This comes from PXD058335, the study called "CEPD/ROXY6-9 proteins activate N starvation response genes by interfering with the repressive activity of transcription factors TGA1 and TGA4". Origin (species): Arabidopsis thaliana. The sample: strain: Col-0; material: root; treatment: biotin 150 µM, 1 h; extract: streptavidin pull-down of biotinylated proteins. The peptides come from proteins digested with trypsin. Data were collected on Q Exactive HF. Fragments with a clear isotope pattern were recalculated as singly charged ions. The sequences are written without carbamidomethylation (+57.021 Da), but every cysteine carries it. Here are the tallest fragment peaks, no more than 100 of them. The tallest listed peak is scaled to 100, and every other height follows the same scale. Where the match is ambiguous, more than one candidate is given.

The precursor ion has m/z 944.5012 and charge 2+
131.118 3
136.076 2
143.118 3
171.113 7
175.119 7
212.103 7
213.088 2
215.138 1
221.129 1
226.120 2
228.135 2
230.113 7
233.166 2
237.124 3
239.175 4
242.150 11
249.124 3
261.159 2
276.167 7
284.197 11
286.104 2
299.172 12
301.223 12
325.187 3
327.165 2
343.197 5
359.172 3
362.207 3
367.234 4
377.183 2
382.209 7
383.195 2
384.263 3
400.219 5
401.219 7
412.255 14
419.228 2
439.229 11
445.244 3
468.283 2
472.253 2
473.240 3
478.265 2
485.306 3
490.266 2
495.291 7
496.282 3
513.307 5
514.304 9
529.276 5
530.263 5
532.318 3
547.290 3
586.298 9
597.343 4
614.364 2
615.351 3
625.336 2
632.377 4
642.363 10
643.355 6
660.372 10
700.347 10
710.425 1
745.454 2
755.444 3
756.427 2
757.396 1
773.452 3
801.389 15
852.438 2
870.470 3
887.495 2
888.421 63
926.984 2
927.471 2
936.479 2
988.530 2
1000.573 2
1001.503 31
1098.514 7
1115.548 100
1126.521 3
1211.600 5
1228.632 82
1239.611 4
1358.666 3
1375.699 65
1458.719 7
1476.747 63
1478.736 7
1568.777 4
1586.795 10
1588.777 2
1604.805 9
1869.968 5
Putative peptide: LGLQTFINLSTNFYTR
Est. probability: 99%
Formula: C87H134N22O25; Monoisotopic mass: 1886.9890 Da; Share of listed intensity explained: 81%; Bonds covered: 14 of 15; Taxon: Arabidopsis thaliana; Order not shown by the fragments: L1-G2
Peak labels:
| m/z | ion |
|---|---|
| 175.119 | y1+ |
| 276.167 | y2+ |
| 439.229 | y3+ |
| 586.298 | y4+ |
| 700.347 | y5+ |
| 801.389 | y6+ |
| 888.421 | y7+ |
| 1001.503 | y8+ |
| 1115.548 | y9+ |
| 1228.632 | y10+ |
| 1375.699 | y11+ |
| 1476.747 | y12+ |
| 1604.805 | y13+ |
| 171.113 | b2+ |
| 284.197 | b3+ |
| 412.255 | b4+ |
| 513.307 | b5+ |
| 660.372 | b6+ |
| 773.452 | b7+ |
| 887.495 | b8+ |
| 1000.573 | b9+ |
| 1098.514 | y9-NH3+ |
| 1211.600 | y10-NH3+ |
| 1358.666 | y11-NH3+ |
| 1586.795 | y13-H2O+ |
| 495.291 | b5-H2O+ |
| 496.282 | b5-NH3+ |
| 642.363 | b6-H2O+ |
| 755.444 | b7-H2O+ |
| 756.427 | b7-NH3+ |
| 870.470 | b8-NH3+ |
| 143.118 | a2+ |
| 384.263 | a4+ |
| 485.306 | a5+ |
| 632.377 | a6+ |
| 212.103 | internal QT-H2O |
| 221.129 | internal TF-CO |
| 228.135 | internal IN |
| 230.113 | internal QT |
| 233.166 | internal FI-CO |
| 242.150 | internal LQ |
| 249.124 | internal TF |
| 261.159 | internal FI |
| 299.172 | internal GLQ |
| 325.187 | internal LQT-H2O |
| 343.197 | internal LQT |
| 359.172 | internal QTF-H2O |
| 362.207 | internal TFI |
| 377.183 | internal QTF |
| 400.219 | internal GLQT |
| 490.266 | internal LQTF |
| 136.076 | Y immonium |